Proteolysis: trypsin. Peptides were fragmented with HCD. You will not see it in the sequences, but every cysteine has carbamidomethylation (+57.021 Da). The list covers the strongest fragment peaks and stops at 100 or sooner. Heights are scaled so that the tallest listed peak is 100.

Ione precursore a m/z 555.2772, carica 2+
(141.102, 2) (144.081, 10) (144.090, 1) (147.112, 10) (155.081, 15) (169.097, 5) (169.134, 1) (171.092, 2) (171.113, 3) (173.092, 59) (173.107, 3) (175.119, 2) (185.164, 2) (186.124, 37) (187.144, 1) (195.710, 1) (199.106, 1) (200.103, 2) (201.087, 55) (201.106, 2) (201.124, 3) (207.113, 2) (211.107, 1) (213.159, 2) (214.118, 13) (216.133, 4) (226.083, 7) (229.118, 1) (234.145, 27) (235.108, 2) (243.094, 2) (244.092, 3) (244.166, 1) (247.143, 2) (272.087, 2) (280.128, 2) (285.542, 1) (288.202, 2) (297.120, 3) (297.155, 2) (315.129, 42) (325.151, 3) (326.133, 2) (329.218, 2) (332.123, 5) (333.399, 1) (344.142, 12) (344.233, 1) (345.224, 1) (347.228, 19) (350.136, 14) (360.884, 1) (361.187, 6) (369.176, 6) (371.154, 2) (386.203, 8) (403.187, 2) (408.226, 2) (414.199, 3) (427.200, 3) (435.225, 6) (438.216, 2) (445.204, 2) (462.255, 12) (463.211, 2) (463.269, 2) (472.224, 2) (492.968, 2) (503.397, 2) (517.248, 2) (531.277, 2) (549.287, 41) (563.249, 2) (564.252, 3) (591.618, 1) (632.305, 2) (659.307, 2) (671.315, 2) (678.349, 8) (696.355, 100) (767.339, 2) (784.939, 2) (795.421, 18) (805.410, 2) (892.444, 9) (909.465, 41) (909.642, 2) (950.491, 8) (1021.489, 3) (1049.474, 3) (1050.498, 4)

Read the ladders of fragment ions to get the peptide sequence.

The neutral mass is 1108.540 Da for the 2+ precursor at m/z 555.2772.

Series: y; read from: C-terminus; start: water plus a proton (19.018):
y1 147.112: +128.094 = K
y2 234.145: +87.033 = S
y3 347.228: +113.083 = L/I
y4 462.255: +115.027 = D
y5 549.287: +87.032 = S
y6 696.355: +147.068 = F
y7 795.421: +99.066 = V
y8 909.465: +114.044 = N
Delta mass, final y ion to intact peptide (MH+): 200.08 = a gap (could be A + E, in either order)

b series, N-terminal end first, starting from the mass of a proton (1.007):
b2 201.087: +200.080 = a gap (could be A + E, in either order)
b3 315.129: +114.042 = N
b4 414.199: +99.070 = V

What the steps support is <gap 200.080>NVFSDLSK; they leave the rest open. L stands for leucine or isoleucine, which have the same mass.

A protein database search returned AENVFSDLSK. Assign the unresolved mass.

- AE: calculated 200.080, observed 200.080
Whole peptide: calculated 1108.540 Da, measured 1108.540.

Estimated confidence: 99%
Fragment assignments: y1 +K (147.112); y2 +S (234.145); y3 +L (347.228); y4 +D (462.255); y5 +S (549.287); y6 +F (696.355); y7 +V (795.421); y8 +N (909.465); b2 +AE (201.087); b3 +N (315.129); b4 +V (414.199); y2-H2O (216.133); y3-H2O (329.218); y5-H2O (531.277); y6-H2O (678.349); y8-NH3 (892.444); y9-NH3 (1021.489); b3-H2O (297.120); a2 (173.092); a4 (386.203); internal NV-CO (186.124); internal LS (201.124); internal FS-CO (207.113); internal NV (214.118); internal EN-H2O (226.083); internal DL (229.118); internal FS (235.108); internal EN (244.092); internal VF (247.143); internal FSD-H2O (332.123); internal FSD (350.136); internal NVF (361.187)